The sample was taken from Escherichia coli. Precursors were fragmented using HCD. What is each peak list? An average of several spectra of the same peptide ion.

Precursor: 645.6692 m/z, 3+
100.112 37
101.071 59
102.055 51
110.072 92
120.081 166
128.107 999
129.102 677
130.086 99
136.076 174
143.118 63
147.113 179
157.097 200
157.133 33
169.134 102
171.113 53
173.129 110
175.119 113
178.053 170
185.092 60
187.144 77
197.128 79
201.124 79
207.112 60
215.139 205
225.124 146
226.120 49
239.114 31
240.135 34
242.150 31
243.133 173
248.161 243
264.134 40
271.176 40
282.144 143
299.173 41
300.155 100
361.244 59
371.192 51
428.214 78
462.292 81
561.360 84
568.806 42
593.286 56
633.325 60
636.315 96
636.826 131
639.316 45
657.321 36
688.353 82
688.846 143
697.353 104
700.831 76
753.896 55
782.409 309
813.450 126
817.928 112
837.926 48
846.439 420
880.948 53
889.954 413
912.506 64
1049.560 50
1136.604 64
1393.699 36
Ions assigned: 147.113 is y1+ +K; 248.161 is y2+ +T; 361.244 is y3+ +I; 462.292 is y4+ +T; 561.360 is y5+ +V; 813.450 is y7+ +HD; 912.506 is y8+ +V; 1136.604 is y10+ +SH; 568.806 is y10++; 633.325 is y11++ +E; 1393.699 is y12+ +Q; 697.353 is y12++; 753.896 is y13++ +I; 782.409 is y14++ +G; 817.928 is y15++ +A; 846.439 is y16++ +G; 889.954 is y17++ +S; 157.097 is b1+ +(carb)-I; 130.086 is y1-NH3+; 688.353 is y12-H2O++; 688.846 is y12-NH3++; 837.926 is y16-NH3++; 880.948 is y17-H2O++; 226.120 is b2-H2O+; 129.102 is a1+; 143.118 is internal-GI-CO; 171.113 is internal-GI; 173.129 is internal-VT-CO; 187.144 is internal-TI-CO; 197.128 is internal-TI-H2O; 201.124 is internal-VT; 215.139 is internal-TI; 242.150 is internal-IQ; 299.173 is internal-GIQ; 371.192 is internal-IQE; 428.214 is internal-GIQE; 101.071 is imm(Q); 102.055 is imm(E); 110.072 is imm(H)
Assignment: (carb)-ISGAGIQESHVHDVTITK, probability 0.99
Calculated monoisotopic mass: 1933.9858 Da | Matched intensity: 61% | Species: Escherichia coli | Residues whose order the peaks leave open: S9-H10, H12-D13